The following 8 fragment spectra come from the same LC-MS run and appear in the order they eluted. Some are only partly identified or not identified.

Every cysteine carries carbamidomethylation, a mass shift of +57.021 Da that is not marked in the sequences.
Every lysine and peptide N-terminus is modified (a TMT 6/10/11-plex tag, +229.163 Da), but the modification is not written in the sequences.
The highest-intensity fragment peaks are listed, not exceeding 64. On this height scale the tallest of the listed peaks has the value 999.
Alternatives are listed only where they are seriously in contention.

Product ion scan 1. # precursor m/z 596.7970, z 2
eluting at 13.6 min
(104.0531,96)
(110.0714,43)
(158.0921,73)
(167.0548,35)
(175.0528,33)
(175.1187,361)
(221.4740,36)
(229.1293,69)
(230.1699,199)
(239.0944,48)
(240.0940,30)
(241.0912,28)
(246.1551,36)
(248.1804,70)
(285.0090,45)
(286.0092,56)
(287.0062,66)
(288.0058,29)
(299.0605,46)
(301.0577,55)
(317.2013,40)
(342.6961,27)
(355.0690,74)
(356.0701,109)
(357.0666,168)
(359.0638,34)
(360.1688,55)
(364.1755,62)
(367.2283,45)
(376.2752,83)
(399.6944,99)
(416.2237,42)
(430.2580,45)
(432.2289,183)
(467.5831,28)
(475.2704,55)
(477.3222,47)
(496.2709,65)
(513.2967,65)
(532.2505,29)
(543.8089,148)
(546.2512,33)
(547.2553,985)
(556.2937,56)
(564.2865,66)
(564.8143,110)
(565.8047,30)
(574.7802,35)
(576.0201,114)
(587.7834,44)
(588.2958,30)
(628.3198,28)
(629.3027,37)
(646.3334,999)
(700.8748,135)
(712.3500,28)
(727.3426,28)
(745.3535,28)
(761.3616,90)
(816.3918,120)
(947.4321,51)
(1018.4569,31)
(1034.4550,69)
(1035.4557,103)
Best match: SDDPTAMAR [confident, 99%]
PTMs: only the fixed ones
Calculated monoisotopic mass: 1191.5757 Da
Taxon: Oceanidesulfovibrio marinus
Precursor neutral mass: 1191.579 Da
Annotated peaks:
y6: 646.3334
b3: 547.2553
y1: 175.1187
whole tag: 230.1699
b2: 432.2289
b6: 816.3918
immonium M: 104.0531
y7: 761.3616
y1-NH3: 158.0921
y2-NH3: 229.1293
y3-NH3: 360.1688
b7: 947.4321
prec-H2O++: 587.7834
b1: 317.2013
y6-NH3: 629.3027
y2: 246.1551
y5-NH3: 532.2505
b5-H2O: 727.3426
y6-H2O: 628.3198
b5: 745.3535

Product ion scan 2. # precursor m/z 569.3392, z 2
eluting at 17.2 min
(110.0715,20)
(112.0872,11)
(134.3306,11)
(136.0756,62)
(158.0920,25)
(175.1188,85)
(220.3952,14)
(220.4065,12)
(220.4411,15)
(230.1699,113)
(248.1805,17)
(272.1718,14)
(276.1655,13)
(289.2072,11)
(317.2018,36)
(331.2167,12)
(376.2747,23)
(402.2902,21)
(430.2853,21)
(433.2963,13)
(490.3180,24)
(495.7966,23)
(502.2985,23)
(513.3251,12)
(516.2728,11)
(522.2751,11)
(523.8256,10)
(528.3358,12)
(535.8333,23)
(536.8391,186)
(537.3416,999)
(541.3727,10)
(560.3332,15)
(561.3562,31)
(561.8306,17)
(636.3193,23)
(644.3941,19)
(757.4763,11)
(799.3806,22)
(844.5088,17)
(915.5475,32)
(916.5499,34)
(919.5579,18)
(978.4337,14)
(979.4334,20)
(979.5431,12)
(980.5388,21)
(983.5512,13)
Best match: SLM[Oxidation]AGGK [fairly confident, 90%]
PTMs: oxidation on M3
Calculated monoisotopic mass: 1136.6629 Da
Taxon: Oceanidesulfovibrio marinus
Precursor neutral mass: 1136.664 Da
Annotated peaks:
prec-CH4SO++: 537.3416
whole tag: 230.1699
b1: 317.2018
y4: 561.3562
y3: 490.3180
y1: 376.2747
a2: 402.2902
b2: 430.2853
y5-CH4SO: 644.3941
prec-H2O++: 560.3332
y2: 433.2963
b3-CH4SO: 513.3251
y6-CH4SO: 757.4763
a1: 289.2072

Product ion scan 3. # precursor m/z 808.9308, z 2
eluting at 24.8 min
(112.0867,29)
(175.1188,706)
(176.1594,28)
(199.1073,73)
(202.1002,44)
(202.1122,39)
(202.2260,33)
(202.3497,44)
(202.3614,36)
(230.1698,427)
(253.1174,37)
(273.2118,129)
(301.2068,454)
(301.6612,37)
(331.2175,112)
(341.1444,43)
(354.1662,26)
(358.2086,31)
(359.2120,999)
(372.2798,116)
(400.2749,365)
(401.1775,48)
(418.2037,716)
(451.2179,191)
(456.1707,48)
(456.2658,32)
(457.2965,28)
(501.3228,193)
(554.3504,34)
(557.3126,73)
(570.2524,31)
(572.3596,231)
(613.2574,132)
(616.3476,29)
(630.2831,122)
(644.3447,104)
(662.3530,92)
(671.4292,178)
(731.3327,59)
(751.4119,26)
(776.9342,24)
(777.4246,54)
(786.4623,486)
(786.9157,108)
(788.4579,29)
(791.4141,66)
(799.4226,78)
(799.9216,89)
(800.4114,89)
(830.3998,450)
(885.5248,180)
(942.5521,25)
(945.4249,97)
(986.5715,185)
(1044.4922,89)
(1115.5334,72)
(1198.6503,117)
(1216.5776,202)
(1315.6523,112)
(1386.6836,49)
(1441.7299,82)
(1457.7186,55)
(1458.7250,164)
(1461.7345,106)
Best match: AVTAVDVTPDQDR as its M+1 isotope [confident, 99%]
PTMs: only the fixed ones
Calculated monoisotopic mass: 1614.8416 Da
Taxon: Oceanidesulfovibrio marinus
Precursor neutral mass: 1615.847 Da (M+1 peak)
Annotated peaks:
y3: 418.2037
y1: 175.1188
b6: 786.4623
b1: 301.2068
y7: 830.3998
whole tag: 230.1698
b2: 400.2749
b4: 572.3596
y11: 1216.5776
b3: 501.3228
b8: 986.5715
b7: 885.5248
b5: 671.4292
y5-NH3: 613.2574
a1: 273.2118
y5: 630.2831
b10: 1198.6503
a2: 372.2798
y12: 1315.6523
y8: 945.4249
y9: 1044.4922
prec-NH3++: 799.9216
b12: 1441.7299
prec-H2O++: 799.4226
internal TP: 199.1073
y10: 1115.5334
y6: 731.3327
y3-NH3: 401.1775
internal PDQD: 456.1707
internal PDQ: 341.1444
b4-H2O: 554.3504
immonium R-NH3: 112.0867

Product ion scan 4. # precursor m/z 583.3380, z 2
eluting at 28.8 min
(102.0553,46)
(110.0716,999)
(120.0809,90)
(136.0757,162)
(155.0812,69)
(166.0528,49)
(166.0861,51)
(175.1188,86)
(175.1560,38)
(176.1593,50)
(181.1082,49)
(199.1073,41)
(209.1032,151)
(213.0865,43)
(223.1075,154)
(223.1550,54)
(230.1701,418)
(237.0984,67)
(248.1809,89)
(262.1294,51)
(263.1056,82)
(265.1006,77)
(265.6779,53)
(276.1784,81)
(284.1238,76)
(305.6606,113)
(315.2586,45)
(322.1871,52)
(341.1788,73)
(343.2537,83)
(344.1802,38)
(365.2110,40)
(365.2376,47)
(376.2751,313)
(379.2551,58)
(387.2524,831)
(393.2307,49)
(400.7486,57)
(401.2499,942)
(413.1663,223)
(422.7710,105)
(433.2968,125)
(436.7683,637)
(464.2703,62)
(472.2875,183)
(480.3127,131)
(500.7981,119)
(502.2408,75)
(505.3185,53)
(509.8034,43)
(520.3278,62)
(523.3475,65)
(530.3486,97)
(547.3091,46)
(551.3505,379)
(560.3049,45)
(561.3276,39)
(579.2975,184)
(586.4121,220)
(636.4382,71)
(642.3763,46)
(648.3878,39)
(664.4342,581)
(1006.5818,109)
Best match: LHALHAAGF [confident, 99%]
PTMs: only the fixed ones
Calculated monoisotopic mass: 1164.6607 Da
Precursor neutral mass: 1164.661 Da
Annotated peaks:
immonium H: 110.0716
b5++: 401.2499
b6++: 436.7683
b4: 664.4342
whole tag: 230.1701
b3: 551.3505
b7++: 472.2875
y2: 223.1075
internal HA: 209.1032
b2: 480.3127
b8++: 500.7981
immonium F: 120.0809
b1: 343.2537
y5: 502.2408
a4: 636.4382
internal HAL: 322.1871
y1: 166.0861
internal HA-CO: 181.1082
a1: 315.2586

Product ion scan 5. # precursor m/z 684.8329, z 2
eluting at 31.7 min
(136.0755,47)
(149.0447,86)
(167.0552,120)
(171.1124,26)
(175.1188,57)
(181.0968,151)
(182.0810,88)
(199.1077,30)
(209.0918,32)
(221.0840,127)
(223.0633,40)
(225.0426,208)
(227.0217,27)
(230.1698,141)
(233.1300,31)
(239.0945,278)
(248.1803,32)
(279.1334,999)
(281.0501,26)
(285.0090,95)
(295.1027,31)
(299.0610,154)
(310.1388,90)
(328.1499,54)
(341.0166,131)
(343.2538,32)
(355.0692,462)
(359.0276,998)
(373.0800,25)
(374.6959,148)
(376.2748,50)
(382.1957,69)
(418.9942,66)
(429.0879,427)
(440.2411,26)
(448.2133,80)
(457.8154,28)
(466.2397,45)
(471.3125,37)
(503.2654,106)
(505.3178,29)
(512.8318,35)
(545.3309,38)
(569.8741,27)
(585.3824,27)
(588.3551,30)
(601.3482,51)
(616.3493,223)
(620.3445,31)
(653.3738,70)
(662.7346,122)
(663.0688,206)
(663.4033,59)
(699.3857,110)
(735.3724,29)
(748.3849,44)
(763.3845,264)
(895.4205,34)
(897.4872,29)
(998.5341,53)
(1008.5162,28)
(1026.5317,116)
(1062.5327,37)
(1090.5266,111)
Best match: GSEIM[Oxidation]PTEPY [confident, 99%]
PTMs: oxidation on M5
Calculated monoisotopic mass: 1367.6482 Da
Taxon: Oceanidesulfovibrio marinus
Precursor neutral mass: 1367.651 Da
Annotated peaks:
y2: 279.1334
b5: 763.3845
b4: 616.3493
whole tag: 230.1698
b8-CH4SO: 1026.5317
b8: 1090.5266
b5-CH4SO: 699.3857
b3: 503.2654
internal PTE-H2O: 310.1388
y1: 182.0810
internal PTE: 328.1499
immonium Y: 136.0755
a8: 1062.5327
a4: 588.3551
b7-CH4SO: 897.4872

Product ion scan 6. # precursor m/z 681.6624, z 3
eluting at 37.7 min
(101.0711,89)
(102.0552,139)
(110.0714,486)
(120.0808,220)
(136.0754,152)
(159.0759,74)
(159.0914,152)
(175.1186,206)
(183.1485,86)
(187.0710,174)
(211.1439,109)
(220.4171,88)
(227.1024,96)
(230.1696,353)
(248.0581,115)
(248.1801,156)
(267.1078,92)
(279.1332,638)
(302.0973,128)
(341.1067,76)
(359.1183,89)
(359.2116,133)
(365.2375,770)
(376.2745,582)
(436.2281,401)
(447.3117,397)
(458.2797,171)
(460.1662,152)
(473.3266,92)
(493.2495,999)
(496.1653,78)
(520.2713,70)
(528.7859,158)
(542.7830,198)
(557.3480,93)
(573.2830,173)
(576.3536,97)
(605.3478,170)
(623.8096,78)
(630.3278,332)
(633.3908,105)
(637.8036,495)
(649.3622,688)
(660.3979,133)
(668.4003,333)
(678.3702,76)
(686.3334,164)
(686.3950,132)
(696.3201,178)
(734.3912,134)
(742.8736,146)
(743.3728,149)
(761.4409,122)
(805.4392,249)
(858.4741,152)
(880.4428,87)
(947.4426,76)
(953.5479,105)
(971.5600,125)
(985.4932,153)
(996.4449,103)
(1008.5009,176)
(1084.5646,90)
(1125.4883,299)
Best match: GMYDLAQHEPLVTGD[Dehydrated]EG [tentative, 40%]; or GMYDLAQHEPLVTGDE[Dehydrated]G [doubtful, 25%]; or GMYDLAQHEPLVT[Dehydrated]GDEG [doubtful, 20%]
Taxon: Oceanidesulfovibrio marinus
Precursor neutral mass: 2041.965 Da
Annotated peaks for the first candidate:
b9++: 637.8036
immonium H: 110.0714
whole tag: 230.1696
b4: 696.3201
b7: 1008.5009
y2-H2O: 187.0710
b8++: 573.2830
b10++: 686.3334
y5: 460.1662
immonium Y: 136.0754
b11++ iso1: 743.3728
b11++: 742.8736
immonium E: 102.0552
y3: 302.0973
immonium Q: 101.0711
y4: 359.1183
b6: 880.4428
y4-H2O: 341.1067

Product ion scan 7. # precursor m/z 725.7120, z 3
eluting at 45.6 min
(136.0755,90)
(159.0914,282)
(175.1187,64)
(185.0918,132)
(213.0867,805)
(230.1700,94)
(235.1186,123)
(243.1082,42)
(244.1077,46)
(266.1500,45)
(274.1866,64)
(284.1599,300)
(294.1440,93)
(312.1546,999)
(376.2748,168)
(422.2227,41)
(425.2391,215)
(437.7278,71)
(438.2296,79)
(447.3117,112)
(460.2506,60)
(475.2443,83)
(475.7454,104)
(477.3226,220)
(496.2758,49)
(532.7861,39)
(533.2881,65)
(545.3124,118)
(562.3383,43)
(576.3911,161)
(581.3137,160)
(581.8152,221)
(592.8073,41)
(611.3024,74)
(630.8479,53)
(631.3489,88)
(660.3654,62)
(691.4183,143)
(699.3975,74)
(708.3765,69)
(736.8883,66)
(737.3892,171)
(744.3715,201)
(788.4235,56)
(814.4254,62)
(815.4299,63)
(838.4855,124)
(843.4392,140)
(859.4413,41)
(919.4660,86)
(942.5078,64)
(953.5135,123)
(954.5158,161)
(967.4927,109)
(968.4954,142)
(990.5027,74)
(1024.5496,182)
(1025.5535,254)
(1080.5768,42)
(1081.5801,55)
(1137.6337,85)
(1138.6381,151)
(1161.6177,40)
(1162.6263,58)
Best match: AEAGADVVNQAMQSIGEVR as its M+1 isotope [fairly confident, 90%]
PTMs: only the fixed ones
Calculated monoisotopic mass: 2173.1000 Da
Precursor neutral mass: 2174.114 Da (M+1 peak)
Annotated peaks:
b6: 744.3715
b7: 843.4392
whole tag: 230.1700
y8: 919.4660
y9: 990.5027
b8: 942.5078
y2: 274.1866
y1: 175.1187
y6: 660.3654
y4: 460.2506
y7: 788.4235

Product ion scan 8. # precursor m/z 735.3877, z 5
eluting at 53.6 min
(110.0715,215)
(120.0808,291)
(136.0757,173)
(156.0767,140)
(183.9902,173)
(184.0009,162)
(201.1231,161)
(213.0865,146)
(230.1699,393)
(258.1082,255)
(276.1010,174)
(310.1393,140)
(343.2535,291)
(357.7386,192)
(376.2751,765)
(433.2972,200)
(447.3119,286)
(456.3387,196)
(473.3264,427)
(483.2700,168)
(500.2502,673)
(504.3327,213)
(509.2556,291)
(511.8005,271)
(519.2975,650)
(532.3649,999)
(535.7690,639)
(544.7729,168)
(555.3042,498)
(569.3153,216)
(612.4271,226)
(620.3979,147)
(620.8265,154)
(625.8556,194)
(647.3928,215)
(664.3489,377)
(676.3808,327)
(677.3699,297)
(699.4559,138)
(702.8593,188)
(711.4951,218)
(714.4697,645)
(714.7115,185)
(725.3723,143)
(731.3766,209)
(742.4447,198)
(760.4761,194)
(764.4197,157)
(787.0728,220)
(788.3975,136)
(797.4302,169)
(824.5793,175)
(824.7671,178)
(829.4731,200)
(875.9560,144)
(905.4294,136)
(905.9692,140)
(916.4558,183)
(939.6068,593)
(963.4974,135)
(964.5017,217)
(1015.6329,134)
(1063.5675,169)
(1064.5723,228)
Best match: STTPDGQTALLSVIDITDGNATLDGNHPLAGK + a sodium ion in place of a proton (+21.982 Da) (site open) [tentative, 40%]
Precursor neutral mass: 3671.902 Da
Annotated peaks:
y1: 376.2751
b3: 519.2975
y5: 714.4697
whole tag: 230.1699
y11++: 676.3808
y8++: 511.8005
y21+++: 787.0728
y9++: 569.3153
immonium H: 110.0715
y3: 504.3327
b5: 731.3766
y2: 433.2972
y10++: 625.8556
y5++: 357.7386
b7: 916.4558
y22+++: 824.7671
y14++: 797.4302
b6: 788.3975

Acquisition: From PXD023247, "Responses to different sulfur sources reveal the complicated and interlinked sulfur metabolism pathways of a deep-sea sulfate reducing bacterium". The material is from Oceanidesulfovibrio marinus. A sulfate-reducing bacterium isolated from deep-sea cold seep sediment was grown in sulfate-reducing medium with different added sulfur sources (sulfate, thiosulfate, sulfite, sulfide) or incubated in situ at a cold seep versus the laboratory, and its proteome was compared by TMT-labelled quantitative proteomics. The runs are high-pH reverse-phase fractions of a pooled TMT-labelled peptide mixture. Recorded for this sample: run type: fraction series; strain: CS1; material: cells. Proteins were digested with trypsin. Spectra were recorded on Q Exactive Plus using HCD fragmentation.